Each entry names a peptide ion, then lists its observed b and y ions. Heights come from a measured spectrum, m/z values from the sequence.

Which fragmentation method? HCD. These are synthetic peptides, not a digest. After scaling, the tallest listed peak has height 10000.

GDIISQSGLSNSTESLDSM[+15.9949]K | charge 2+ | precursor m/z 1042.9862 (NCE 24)
- mass=286.140;height=10000 b3
- mass=1214.521;height=9194 y11
- mass=1471.658;height=6128 y14
- mass=1384.626;height=5483 y13
- mass=496.207;height=5000 y4
- mass=696.323;height=4517 y6
- mass=1686.749;height=4517 y16
- mass=399.224;height=4355 b4
- mass=843.878;height=3547 y16²⁺
- mass=1127.489;height=3547 y10
- mass=381.180;height=3064 y3
- mass=486.256;height=2903 b5
- mass=871.452;height=2903 b9
- mass=1013.446;height=2742 y9
- mass=701.346;height=2581 b7
- mass=900.420;height=2097 y17²⁺
- mass=825.366;height=1936 y7
- mass=614.314;height=1774 b6
- mass=926.414;height=1774 y8
- mass=1599.717;height=1774 y15
- mass=609.291;height=1613 y5
- mass=1327.605;height=1613 y12
- mass=758.368;height=1451 b8
- mass=800.362;height=1290 y15²⁺
- mass=958.484;height=1290 b10
- mass=147.113;height=806 y1
- mass=294.148;height=806 y2
- mass=1389.649;height=806 b14
- mass=736.333;height=484 y14²⁺
- mass=956.962;height=484 y18²⁺
- mass=1072.527;height=484 b11
- mass=1159.559;height=484 b12
- mass=1589.765;height=484 b16
- mass=1704.792;height=323 b17

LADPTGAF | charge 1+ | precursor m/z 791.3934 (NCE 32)
- mass=492.245;height=10000 y5
- mass=626.314;height=4600 b7
- mass=300.155;height=2200 b3
- mass=607.272;height=1600 y6
- mass=555.277;height=1500 b6
- mass=166.086;height=1100 y1
- mass=395.193;height=900 y4
- mass=498.256;height=700 b5
- mass=185.128;height=600 b2
- mass=397.208;height=600 b4
- mass=237.123;height=500 y2

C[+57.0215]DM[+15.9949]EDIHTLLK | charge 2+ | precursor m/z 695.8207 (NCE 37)
- mass=147.113;height=10000 y1
- mass=276.065;height=8398 b2
- mass=260.197;height=7798 y2
- mass=474.329;height=5200 y4
- mass=611.388;height=4199 y5
- mass=423.100;height=3201 b3
- mass=373.281;height=2700 y3
- mass=667.170;height=2500 b5
- mass=724.472;height=2500 y6
- mass=968.541;height=2300 y8
- mass=839.499;height=2200 y7
- mass=459.160;height=1801 b7²⁺
- mass=509.684;height=1500 b8²⁺
- mass=780.254;height=1100 b6
- mass=552.143;height=900 b4
- mass=917.313;height=800 b7
- mass=1018.360;height=700 b8
- mass=306.197;height=500 y5²⁺
- mass=1115.577;height=400 y9
- mass=615.805;height=300 y10²⁺

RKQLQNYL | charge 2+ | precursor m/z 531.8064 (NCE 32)
- mass=768.448;height=10000 b6
- mass=654.405;height=8198 b5
- mass=295.165;height=4399 y2
- mass=466.259;height=3799 b7²⁺
- mass=384.727;height=3601 b6²⁺
- mass=526.346;height=3000 b4
- mass=327.706;height=2600 b5²⁺
- mass=413.262;height=2300 b3
- mass=132.102;height=2000 y1
- mass=931.511;height=1100 b7
- mass=285.203;height=800 b2

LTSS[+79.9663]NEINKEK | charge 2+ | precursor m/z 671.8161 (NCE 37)
- mass=215.139;height=10000 b2
- mass=518.293;height=7700 y4
- mass=147.113;height=5498 y1
- mass=631.377;height=5400 y5
- mass=874.463;height=5200 y7
- mass=276.155;height=3899 y2
- mass=404.250;height=3301 y3
- mass=760.420;height=2800 y6

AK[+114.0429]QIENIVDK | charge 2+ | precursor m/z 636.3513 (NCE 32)
- mass=958.520;height=10000 y8
- mass=830.462;height=6802 y7
- mass=262.140;height=5698 y2
- mass=717.378;height=4900 y6
- mass=361.208;height=3799 y3
- mass=442.241;height=3701 b3
- mass=314.182;height=3601 b2
- mass=600.833;height=2900 y9²⁺
- mass=588.335;height=2800 y5
- mass=147.113;height=2100 y1
- mass=474.292;height=1100 y4
- mass=555.325;height=1100 b4
- mass=911.495;height=1000 b7
- mass=798.410;height=900 b6
- mass=684.367;height=700 b5
- mass=1010.563;height=500 b8
- mass=456.251;height=400 b7²⁺
- mass=1125.590;height=200 b9
- mass=399.709;height=100 b6²⁺

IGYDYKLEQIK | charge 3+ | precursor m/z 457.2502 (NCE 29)
- mass=628.830;height=10000 y10²⁺
- mass=461.274;height=2800 y7²⁺
- mass=630.382;height=2800 y5
- mass=518.787;height=2000 y8²⁺
- mass=600.319;height=1899 y9²⁺
- mass=147.113;height=1801 y1
- mass=758.477;height=1600 y6
- mass=1036.567;height=1300 y8
- mass=260.197;height=1000 y2
- mass=517.298;height=1000 y4
- mass=921.540;height=1000 y7
- mass=171.113;height=800 b2
- mass=379.742;height=600 y6²⁺
- mass=388.255;height=600 y3
- mass=449.203;height=400 b4
- mass=740.361;height=400 b6
- mass=1110.547;height=300 b9
- mass=334.176;height=100 b3

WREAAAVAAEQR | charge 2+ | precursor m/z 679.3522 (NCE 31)
- mass=303.178;height=10000 y2
- mass=1055.527;height=6899 b10
- mass=1015.517;height=5200 y10
- mass=175.119;height=3701 y1
- mass=886.474;height=2200 y9
- mass=343.188;height=1700 b2
- mass=815.437;height=1600 y8
- mass=926.484;height=1600 b9
- mass=1183.585;height=1500 b11
- mass=855.447;height=1400 b8
- mass=574.294;height=1300 y5
- mass=673.363;height=1300 y6
- mass=744.400;height=1300 y7
- mass=784.410;height=1100 b7
- mass=472.230;height=800 b3
- mass=614.305;height=700 b5
- mass=428.227;height=400 b8²⁺
- mass=543.267;height=400 b4

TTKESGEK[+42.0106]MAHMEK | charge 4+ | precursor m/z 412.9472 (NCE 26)
- mass=516.578;height=10000 y13³⁺
- mass=458.723;height=7402 y7²⁺
- mass=659.792;height=7100 y11²⁺
- mass=482.895;height=6699 y12³⁺
- mass=595.271;height=5601 y10²⁺
- mass=615.292;height=4800 y5
- mass=746.332;height=3701 y6
- mass=544.255;height=3501 y4
- mass=551.755;height=3401 y9²⁺
- mass=147.113;height=3000 y1
- mass=407.196;height=2900 y3
- mass=373.670;height=1600 y6²⁺
- mass=916.438;height=1400 y7
- mass=203.103;height=1200 b2
- mass=276.155;height=1200 y2
- mass=523.244;height=1000 y8²⁺
- mass=723.839;height=1000 y12²⁺
- mass=272.631;height=900 y4²⁺
- mass=308.150;height=900 y5²⁺
- mass=604.294;height=800 b6
- mass=306.151;height=700 y7³⁺
- mass=349.165;height=400 y8³⁺
- mass=368.172;height=300 y9³⁺
- mass=452.225;height=300 b8²⁺
- mass=547.272;height=300 b5
- mass=230.624;height=200 b4²⁺
- mass=460.240;height=200 b4